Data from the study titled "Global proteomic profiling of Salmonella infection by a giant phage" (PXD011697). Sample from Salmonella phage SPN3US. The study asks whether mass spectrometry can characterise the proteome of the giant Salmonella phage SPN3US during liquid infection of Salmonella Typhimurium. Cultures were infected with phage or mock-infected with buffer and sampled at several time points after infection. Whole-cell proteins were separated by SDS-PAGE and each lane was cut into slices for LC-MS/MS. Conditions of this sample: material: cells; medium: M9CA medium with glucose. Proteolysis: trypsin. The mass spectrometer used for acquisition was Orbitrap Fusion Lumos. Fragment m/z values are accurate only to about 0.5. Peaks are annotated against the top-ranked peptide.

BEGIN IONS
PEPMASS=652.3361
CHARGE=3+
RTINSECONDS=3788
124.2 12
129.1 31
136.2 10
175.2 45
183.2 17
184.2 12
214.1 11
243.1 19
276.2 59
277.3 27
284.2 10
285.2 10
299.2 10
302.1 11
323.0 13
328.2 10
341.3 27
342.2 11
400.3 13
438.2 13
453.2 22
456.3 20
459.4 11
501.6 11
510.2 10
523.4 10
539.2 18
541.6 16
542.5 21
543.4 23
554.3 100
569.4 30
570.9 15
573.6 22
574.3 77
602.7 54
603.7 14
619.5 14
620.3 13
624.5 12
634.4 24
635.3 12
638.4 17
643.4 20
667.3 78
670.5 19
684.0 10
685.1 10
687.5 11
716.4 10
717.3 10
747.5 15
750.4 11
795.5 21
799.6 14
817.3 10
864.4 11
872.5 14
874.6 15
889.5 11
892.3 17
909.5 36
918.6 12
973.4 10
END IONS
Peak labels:
175.2	y1 +R
453.2	y3 +YD
554.3	y4 +T
667.3	y5 +I
795.5	y6 +Q
909.5	y7 +N
643.4	y10++ +M(ox)TQ
750.4	y12++ +IT
341.3	b3 +KLV
456.3	b4 +D
569.4	b5 +I
285.2	b5++
670.5	b6 +T
918.6	b8 +M(ox)T
136.2	imm Y
Candidate sequences:
* KLVDITM(ox)TQNQITYDR | 99%
Modifications: oxidation on M7 | Theoretical neutral mass: 1953.9830 Da | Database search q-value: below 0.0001 | Order not fixed by the main ion series: K1-V3, M7-T8, Y14-D15